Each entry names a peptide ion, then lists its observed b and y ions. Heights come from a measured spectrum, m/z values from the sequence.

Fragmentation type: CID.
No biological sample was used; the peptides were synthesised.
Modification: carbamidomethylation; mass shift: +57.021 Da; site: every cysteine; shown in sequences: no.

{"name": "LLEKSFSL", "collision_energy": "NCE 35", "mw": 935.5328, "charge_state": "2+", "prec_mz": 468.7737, "Mz": [219.134,227.175,356.218,366.202,403.226,412.232,453.234,571.345,581.329,710.372,718.413,805.445,823.456], "h": [4,34,6,1,6,4,3,1,9,100,6,14,7], "ann": ["y2","b2","b3","y3","b7(2+)","y7(2+)","y4","b5","y5","y6","b6","b7","y7"]}

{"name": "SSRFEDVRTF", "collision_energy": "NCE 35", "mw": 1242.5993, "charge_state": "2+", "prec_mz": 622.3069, "Mz": [267.134,331.172,423.235,457.224,478.241,489.244,522.303,535.275,539.767,578.791,607.283,637.330,722.310,821.379,913.441,1078.528], "h": [2,2,3,6,2,6,100,2,13,3,6,3,96,1,3,2], "ann": ["y2","b3","y3","y7(2+)","b4","b8(2+)","y4","y8(2+)","b9(2+)","y9(2+)","b5","y5","b6","b7","y7","b9"]}

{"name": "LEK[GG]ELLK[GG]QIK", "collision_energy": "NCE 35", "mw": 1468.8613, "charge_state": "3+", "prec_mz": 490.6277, "Mz": [147.113,243.134,260.197,307.661,315.700,364.203,372.242,388.255,420.745,428.784,485.272,541.814,605.843,614.314,630.393,662.385,678.896,727.398,743.477,840.483,856.561,1082.620], "h": [6,23,10,3,15,7,40,19,12,18,5,16,16,100,78,28,84,30,18,17,4,2], "ann": ["y1","b2","y2","b4(2+)","y4(2+)","b5(2+)","y5(2+)","y3","b6(2+)","y6(2+)","b3","b7(2+)","b8(2+)","b4","y4","b9(2+)","y9(2+)","b5","y5","b6","y6","b7"]}

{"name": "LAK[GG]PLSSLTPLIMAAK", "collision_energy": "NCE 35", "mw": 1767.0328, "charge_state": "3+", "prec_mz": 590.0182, "Mz": [185.128,289.187,362.721,372.228,406.237,420.228,422.752,427.266,462.779,479.294,513.303,522.810,524.319,533.312,561.830,566.326,618.372,637.403,646.396,671.394,674.914,724.435,740.434,743.448,775.952,792.463,811.467,827.982,844.496,924.551,957.580,1025.599], "h": [2,2,2,47,3,5,20,22,24,3,81,28,2,8,5,3,2,4,6,7,5,6,3,100,3,8,9,2,34,8,2,11], "ann": ["b2","y3","b6(2+)","y7(2+)","b7(2+)","y4","y8(2+)","b3","b8(2+)","y9(2+)","b9(2+)","y10(2+)","b4","y5","b10(2+)","y11(2+)","b11(2+)","b5","y6","y13(2+)","b12(2+)","b6","b13(2+)","y7","b14(2+)","y14(2+)","b7","y15(2+)","y8","b8","y9","b9"]}

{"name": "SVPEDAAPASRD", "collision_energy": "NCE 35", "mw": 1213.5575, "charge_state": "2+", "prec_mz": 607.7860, "Mz": [514.736,541.267,545.268,599.267,616.305,670.304,1028.464], "h": [100,2,7,2,2,2,3], "ann": ["y10(2+)","b11(2+)","y5","b6","y6","b7","y10"]}

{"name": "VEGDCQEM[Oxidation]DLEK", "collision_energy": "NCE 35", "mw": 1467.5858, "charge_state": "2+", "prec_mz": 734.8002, "Mz": [229.118,276.155,286.140,389.239,401.167,454.705,504.266,534.720,561.197,592.234,620.745,651.302,685.266,689.256,780.344,818.299,908.403,965.334,1068.434,1080.361,1183.461,1193.445,1240.482,1322.488], "h": [15,12,6,12,12,3,47,44,18,9,100,38,38,29,44,15,29,21,38,12,12,12,94,26], "ann": ["b2","y2","b3","y3","b4","y7(2+)","y4","y8(2+)","b5","y9(2+)","y10(2+)","y5","y11(2+)","b6","y6","b7","y7","b8","y8","b9","y9","b10","y10","b11"]}

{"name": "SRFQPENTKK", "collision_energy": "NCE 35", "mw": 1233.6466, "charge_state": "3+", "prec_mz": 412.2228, "Mz": [147.113,244.140,245.653,260.137,275.208,308.664,310.174,358.701,373.185,376.255,391.209,430.206,480.730,490.298,496.264,519.267,544.778,616.320,619.341,716.394,745.363,859.406,960.453], "h": [10,13,19,13,4,17,2,64,19,13,23,6,6,56,4,100,16,1,7,28,4,1,3], "ann": ["y1","b2","y4(2+)","b4(2+)","y2","b5(2+)","y5(2+)","y6(2+)","b6(2+)","y3","b3","b7(2+)","b8(2+)","y4","y8(2+)","b4","b9(2+)","b5","y5","y6","b6","b7","b8"]}

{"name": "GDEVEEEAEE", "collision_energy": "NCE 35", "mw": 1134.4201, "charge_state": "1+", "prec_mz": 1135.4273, "Mz": [530.209,606.225,659.252,735.268,788.294,834.336,859.332,963.379,988.374], "h": [2,3,6,5,19,2,57,1,100], "ann": ["b5","y5","b6","y6","b7","y7","b8","y8","b9"]}